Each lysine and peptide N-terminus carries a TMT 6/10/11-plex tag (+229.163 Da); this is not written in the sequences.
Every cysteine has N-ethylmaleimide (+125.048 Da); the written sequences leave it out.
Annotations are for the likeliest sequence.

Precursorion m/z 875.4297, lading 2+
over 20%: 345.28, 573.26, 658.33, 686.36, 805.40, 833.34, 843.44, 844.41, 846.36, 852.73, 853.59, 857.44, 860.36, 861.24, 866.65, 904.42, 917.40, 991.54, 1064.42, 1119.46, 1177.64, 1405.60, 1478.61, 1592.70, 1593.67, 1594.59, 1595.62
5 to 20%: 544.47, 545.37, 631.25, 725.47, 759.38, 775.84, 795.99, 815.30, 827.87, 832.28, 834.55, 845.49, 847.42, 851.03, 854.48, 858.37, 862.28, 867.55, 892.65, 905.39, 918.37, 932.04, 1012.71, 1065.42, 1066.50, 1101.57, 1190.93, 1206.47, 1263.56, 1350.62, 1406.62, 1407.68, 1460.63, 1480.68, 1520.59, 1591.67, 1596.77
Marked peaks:
631.25 → y6
759.38 → y7 +Q
846.36 → y8 +S
917.40 → y9 +A
1064.42 → y10 +F
1177.64 → y11 +L
1405.60 → y12 +C
345.28 → b1 +D
573.26 → b2 +C
686.36 → b3 +L
833.34 → b4 +F
904.42 → b5 +A
991.54 → b6 +S
1119.46 → b7 +Q
1206.47 → b8 +S
1263.56 → b9 +G
1350.62 → b10 +S
1478.61 → b11 +Q
815.30 → b4-H2O
1101.57 → b7-H2O
1460.63 → b11-H2O
658.33 → a3
805.40 → a4
866.65 → precursor-H2O^2+
847.42 → y8 isotope
905.39 → b5 isotope
918.37 → y9 isotope
1065.42 → y10 isotope
1406.62 → y12 isotope
Putative peptide: DCLFASQSGSQPR
Posterior probability: 0.99
Modified residues: only the fixed ones; Molecular formula: C71[13C]4H117N20[15N]O25S; Calculated monoisotopic mass: 1748.8355 Da; Mass error: +5.4 ppm; Cleavages seen: 11 of 12; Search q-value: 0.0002; Source protein: Alpha-mannosidase 2 (Man2a1, P27046); Position in protein: 114-126; Protein's organism: Mus musculus; Neutral mass: 1748.845 Da; Residues whose order the peaks leave open: P12-R13

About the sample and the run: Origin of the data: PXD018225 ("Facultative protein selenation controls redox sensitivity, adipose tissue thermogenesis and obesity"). The sample analysed here came from Mus musculus. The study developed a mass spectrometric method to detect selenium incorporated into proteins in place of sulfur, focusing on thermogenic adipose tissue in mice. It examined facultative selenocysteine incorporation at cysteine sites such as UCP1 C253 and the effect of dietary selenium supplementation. The proteins were cleaved with trypsin. How were the spectra acquired? On LTQ Orbitrap Velos, using CID. Low-resolution MS/MS; allow 0.5 m/z on fragment masses.